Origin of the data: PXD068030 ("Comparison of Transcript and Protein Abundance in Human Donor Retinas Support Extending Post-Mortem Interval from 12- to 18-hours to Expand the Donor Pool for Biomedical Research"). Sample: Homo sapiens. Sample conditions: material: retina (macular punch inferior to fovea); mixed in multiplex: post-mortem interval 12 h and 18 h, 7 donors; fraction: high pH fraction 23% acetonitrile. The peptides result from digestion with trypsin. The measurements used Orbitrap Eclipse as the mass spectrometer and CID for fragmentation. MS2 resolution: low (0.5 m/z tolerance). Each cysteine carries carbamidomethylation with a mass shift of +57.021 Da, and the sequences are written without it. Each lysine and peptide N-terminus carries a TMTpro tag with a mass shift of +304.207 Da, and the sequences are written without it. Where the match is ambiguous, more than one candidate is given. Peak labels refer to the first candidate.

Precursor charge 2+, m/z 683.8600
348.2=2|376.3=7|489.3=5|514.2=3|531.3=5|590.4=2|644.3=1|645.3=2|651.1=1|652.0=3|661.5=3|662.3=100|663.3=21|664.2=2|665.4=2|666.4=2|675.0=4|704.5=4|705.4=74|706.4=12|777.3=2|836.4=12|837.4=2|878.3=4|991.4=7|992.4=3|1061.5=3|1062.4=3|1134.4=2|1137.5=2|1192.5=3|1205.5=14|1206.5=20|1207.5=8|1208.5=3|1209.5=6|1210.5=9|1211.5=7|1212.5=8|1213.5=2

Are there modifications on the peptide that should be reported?
No modifications to list.

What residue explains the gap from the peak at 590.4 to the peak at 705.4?
The spacing comes out at 115.0. That corresponds to aspartate (D), residue mass 115.0.

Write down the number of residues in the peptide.
The peptide has 9 residues.

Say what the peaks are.
y4 531.3; y5 +M 662.3; y6 +D 777.3; y7 +T 878.3; y8 +L 991.4; b1 +A 376.3; b2 +L 489.3; b3 +T 590.4; b4 +D 705.4; b5 +M 836.4; b7 +PQ 1061.5; b8 +M 1192.5; y4-NH3 514.2; y5-H2O 644.3; y5-NH3 645.3; a1 348.2; p-H2O^2 675.0; y5+i 663.3; b4+i 706.4; b5+i 837.4; y8+i 992.4

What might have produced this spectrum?
ALTDMPQMR (secure, 99%)

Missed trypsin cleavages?
None.

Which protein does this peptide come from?
Fibrinogen alpha chain (FGA, P02671), residues 250 to 258.